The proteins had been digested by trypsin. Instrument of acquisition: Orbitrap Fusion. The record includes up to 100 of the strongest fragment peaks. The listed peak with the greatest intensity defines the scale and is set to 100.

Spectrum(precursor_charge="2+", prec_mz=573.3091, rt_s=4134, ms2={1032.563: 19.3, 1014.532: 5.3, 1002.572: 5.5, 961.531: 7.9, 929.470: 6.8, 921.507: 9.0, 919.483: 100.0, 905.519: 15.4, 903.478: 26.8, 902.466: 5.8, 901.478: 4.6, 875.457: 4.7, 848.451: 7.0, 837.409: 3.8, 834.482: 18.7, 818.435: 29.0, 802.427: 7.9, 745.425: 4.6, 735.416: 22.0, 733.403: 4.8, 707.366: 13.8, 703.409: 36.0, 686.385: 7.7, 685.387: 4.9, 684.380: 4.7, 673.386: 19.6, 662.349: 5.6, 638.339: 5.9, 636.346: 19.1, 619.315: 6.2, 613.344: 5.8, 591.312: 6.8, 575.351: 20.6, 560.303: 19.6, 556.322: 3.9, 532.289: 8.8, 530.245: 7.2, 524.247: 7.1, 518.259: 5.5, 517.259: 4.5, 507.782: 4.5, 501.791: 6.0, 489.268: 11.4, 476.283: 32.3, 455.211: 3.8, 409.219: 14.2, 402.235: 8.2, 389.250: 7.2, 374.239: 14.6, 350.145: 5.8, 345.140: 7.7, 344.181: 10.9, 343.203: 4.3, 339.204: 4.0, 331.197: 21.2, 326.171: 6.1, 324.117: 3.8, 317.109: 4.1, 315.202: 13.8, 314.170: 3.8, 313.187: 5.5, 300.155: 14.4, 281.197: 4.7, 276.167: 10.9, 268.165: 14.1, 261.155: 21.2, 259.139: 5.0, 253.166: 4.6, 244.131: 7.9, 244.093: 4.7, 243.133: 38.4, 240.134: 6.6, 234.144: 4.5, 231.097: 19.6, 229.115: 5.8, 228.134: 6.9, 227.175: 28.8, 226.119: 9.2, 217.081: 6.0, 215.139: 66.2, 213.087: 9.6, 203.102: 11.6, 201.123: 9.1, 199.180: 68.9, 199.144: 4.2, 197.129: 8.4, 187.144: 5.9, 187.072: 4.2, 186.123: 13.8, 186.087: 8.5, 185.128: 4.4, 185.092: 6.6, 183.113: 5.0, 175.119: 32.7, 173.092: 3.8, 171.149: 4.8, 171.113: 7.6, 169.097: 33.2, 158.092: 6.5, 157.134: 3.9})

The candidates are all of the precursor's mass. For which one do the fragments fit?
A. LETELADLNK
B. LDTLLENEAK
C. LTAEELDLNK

Candidate A: LETELADLNK. Matches among the b and y ions: 9 for A, 2 for B and 4 for C.

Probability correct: 0.90
Fragment matches:
215.139 → a2
243.133 → b2
903.478 → y8
261.155 → y2
560.303 → y5
673.386 → y6
374.239 → y3
300.155 → LAD internal
489.268 → y4
344.181 → b3
802.427 → y7
244.131 → y2-NH3
326.171 → b3-H2O
455.211 → b4-H2O
314.170 → ELA internal
Probably co-isolated: ILTDQVSLTR (2+), giving y1 175.119, b2 227.175, y2 276.167, y3 389.250, y4 476.283, y5 575.351, y6 703.409, y7 818.435, y8 919.483, y9 1032.563